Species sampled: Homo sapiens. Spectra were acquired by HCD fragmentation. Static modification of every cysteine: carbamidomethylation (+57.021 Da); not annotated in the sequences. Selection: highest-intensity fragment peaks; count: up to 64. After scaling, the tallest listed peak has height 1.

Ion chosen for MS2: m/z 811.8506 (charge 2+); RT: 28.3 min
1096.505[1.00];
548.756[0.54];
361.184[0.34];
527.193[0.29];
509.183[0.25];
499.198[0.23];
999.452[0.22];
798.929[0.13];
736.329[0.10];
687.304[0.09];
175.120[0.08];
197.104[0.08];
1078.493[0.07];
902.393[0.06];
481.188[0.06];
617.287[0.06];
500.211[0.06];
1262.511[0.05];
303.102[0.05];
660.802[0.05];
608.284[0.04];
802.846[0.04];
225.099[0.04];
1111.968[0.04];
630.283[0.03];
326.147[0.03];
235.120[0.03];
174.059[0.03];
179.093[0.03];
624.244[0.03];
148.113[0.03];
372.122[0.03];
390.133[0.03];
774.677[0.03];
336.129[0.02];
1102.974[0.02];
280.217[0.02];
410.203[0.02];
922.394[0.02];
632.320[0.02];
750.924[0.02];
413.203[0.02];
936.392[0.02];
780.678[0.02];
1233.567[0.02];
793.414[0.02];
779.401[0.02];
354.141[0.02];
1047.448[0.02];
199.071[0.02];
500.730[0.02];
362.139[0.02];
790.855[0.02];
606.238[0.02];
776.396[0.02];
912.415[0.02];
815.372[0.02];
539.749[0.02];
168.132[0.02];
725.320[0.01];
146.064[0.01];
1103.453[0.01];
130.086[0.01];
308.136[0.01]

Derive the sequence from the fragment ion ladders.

The precursor at m/z 811.8506 with charge 2+ has a neutral mass of 1621.687 Da.

y ions, from the C-terminus, starting at water plus a proton (19.018):
y1 175.120: +156.102 = R
y 361.184: +186.064 = a gap, perhaps W, or A + D, or E + G
y 630.283: +269.099 = a gap, not read here
y 687.304: +57.021 = G
y 815.372: +128.068 = Q
y 902.393: +87.021 = S
y 999.452: +97.059 = P
y 1096.505: +97.053 = P
y 1233.567: +137.062 = H
Spacing between the final y ion and MH+: 389.13 = a gap, not read here

Start at 1.007 (a proton) and follow the b series from the N-terminus:
b1 174.059: +173.052 = M with the terminal +42.01
b2 303.102: +129.043 = E
b3 390.133: +87.031 = S
b4 527.193: +137.060 = H
b5 624.244: +97.051 = P
b 936.392: +312.148 = a gap, not read here
b 1262.511: +326.119 = a mass that would fit Y + Y
Remaining mass between the last b ion and MH+ - H2O: 342.17 = a gap, perhaps R + W

What the steps support is [Acetyl]-MESHPPSQG(269.099 Da)(186.064 Da)R; they leave the rest open.

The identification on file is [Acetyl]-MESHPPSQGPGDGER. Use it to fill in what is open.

269.099 = PGD (calculated 269.101)
186.064 = GE (calculated 186.064)
Calculated mass 1621.679 Da; observed 1621.687 Da.

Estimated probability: 99%
Peak labels: 175.120 -> y1, 361.184 -> y3, 630.283 -> y6, 687.304 -> y7, 815.372 -> y8, 902.393 -> y9, 999.452 -> y10, 1096.505 -> y11, 548.756 -> y11(2+), 1233.567 -> y12, 617.287 -> y12(2+), 660.802 -> y13(2+), 725.320 -> y14(2+), 174.059 -> b1, 303.102 -> b2, 390.133 -> b3, 527.193 -> b4, 624.244 -> b5, 936.392 -> b8, 1262.511 -> b12, 1078.493 -> y11-H2O, 539.749 -> y11-H2O(2+), 608.284 -> y12-H2O(2+), 372.122 -> b3-H2O, 509.183 -> b4-H2O, 606.238 -> b5-H2O, 146.064 -> a1, 362.139 -> a3, 499.198 -> a4, 802.846 -> p-H2O(2+), 197.104 -> internal-SH-CO, 225.099 -> internal-SH, 235.120 -> internal-HP, 336.129 -> internal-ESH-H2O, 354.141 -> internal-ESH, 410.203 -> internal-PPSQ